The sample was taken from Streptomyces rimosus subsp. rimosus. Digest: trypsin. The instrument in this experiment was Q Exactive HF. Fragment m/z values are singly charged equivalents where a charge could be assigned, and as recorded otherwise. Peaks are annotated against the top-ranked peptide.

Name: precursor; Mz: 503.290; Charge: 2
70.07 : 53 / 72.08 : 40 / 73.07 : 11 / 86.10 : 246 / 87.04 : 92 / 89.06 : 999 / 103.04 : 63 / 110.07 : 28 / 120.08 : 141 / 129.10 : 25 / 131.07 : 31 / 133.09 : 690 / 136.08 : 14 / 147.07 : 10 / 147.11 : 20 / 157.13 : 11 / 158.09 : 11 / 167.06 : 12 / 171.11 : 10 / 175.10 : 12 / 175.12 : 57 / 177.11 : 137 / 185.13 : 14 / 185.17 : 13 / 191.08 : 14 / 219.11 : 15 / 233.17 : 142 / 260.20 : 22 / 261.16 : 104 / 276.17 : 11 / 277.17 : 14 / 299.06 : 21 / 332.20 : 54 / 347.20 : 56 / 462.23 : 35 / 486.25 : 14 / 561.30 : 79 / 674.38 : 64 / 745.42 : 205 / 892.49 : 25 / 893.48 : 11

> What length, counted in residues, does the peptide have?
Its length is 9 residues.

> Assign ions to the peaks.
[(175.12, "y1 +R"), (347.20, "y3 +TA"), (462.23, "y4 +D"), (561.30, "y5 +V"), (674.38, "y6 +L"), (745.42, "y7 +A"), (892.49, "y8 +F"), (261.16, "b2 +LF"), (332.20, "b3 +A"), (158.09, "y1-NH3"), (233.17, "a2"), (72.08, "V immonium"), (86.10, "L/I immonium"), (120.08, "F immonium")]

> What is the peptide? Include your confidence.
* LFALVDTAR - 99%

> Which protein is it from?
Uncharacterized protein (SRIMR7_13490, A0ABY3Z0U0), residues 38 to 46.